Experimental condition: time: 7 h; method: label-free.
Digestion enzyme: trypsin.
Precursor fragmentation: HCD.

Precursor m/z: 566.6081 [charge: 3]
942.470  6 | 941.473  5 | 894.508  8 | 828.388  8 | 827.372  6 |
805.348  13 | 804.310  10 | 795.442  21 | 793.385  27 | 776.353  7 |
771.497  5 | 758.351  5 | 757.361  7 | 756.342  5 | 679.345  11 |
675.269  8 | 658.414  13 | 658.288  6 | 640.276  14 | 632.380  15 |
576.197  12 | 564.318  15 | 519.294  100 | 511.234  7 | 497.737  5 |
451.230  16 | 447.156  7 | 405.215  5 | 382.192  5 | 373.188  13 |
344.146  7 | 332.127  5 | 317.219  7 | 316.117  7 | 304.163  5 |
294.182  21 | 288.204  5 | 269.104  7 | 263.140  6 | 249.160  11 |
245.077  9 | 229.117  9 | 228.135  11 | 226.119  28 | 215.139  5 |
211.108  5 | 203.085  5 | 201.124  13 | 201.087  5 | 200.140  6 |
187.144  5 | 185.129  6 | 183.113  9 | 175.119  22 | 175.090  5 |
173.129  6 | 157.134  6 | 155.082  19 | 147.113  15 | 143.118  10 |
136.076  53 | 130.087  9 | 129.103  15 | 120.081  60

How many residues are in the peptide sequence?
Its length is 14 residues.

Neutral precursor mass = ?
By the relation M = (m/z − 1.00728) × 3, M is 1696.802 Da.

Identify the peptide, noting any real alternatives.
MAEDEVEVYIPQFK [almost certain]

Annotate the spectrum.
519.294 y4, 120.081 F immonium, 136.076 Y immonium, 226.119 int. PQ, 294.182 y2, 795.442 y6, 632.380 y5, 147.113 y1, 129.103 y1-H2O, 373.188 int. PQF, 201.124 int. EV-CO, 576.197 b5, 804.310 b7, 229.117 int. EV, 245.077 int. ED, 130.087 y1-NH3, 675.269 b6, 894.508 y7, 447.156 b4, 316.117 int. AED, 344.146 int. DEV, 263.140 int. VY, 405.215 y3-NH3, 332.127 b3, 203.085 b2, 201.087 int. AE, 211.108 int. EV-H2O, 175.090 a2